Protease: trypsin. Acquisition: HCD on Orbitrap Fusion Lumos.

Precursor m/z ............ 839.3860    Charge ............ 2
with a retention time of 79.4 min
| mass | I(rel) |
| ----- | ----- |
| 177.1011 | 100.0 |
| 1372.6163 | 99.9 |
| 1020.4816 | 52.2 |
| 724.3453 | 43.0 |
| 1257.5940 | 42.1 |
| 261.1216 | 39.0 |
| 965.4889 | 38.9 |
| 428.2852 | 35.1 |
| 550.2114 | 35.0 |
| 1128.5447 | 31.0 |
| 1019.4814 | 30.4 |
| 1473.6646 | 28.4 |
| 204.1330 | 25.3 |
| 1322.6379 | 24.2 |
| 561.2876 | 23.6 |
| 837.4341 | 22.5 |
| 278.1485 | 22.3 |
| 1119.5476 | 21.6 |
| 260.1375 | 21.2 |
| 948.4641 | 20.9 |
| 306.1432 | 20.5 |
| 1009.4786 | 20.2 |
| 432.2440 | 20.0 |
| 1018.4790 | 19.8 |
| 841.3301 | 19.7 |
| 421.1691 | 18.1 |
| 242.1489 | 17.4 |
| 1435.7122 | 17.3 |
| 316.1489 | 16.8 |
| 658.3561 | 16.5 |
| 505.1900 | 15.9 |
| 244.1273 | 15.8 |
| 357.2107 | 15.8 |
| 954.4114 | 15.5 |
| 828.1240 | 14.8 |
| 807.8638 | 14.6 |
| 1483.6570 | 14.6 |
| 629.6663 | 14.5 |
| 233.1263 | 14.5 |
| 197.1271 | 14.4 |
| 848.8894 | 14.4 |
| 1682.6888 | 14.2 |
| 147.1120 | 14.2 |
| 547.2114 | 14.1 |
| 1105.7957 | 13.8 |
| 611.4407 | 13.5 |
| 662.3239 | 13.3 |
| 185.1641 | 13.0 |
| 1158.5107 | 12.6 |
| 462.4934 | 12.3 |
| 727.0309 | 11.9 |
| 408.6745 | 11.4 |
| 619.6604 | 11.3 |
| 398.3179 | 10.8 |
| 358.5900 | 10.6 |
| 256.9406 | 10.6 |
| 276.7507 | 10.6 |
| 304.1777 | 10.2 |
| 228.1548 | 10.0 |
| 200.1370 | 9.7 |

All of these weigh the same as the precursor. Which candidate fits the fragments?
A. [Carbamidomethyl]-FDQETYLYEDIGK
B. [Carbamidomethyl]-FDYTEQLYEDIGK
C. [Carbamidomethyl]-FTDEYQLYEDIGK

C, that is, [Carbamidomethyl]-FTDEYQLYEDIGK. Totals of matched b and y ions: 9 for A, 10 for B and 16 for C.

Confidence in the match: 85%
Annotation:
  147.1120 y1
  177.1011 a1
  204.1330 y2
  242.1489 QL internal
  278.1485 a2
  306.1432 b2
  421.1691 b3
  432.2440 y4
  550.2114 b4
  561.2876 y5
  724.3453 y6
  837.4341 y7
  841.3301 b6
  948.4641 y8-NH3
  954.4114 b7
  965.4889 y8
  1128.5447 y9
  1257.5940 y10
  1372.6163 y11
  1473.6646 y12